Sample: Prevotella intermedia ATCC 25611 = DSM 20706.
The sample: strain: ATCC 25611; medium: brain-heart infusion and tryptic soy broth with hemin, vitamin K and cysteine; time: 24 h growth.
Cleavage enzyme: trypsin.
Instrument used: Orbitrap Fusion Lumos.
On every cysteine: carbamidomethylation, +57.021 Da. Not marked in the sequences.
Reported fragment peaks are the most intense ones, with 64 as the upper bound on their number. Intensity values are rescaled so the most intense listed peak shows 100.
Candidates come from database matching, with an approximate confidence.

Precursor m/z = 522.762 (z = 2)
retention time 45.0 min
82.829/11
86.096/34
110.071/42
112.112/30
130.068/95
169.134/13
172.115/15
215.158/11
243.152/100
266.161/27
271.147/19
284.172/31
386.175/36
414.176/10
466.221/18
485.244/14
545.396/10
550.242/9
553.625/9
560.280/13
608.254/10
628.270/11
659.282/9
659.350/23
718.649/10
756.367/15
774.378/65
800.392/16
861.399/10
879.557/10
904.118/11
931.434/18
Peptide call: no confident match
Measured neutral mass: 1043.509 Da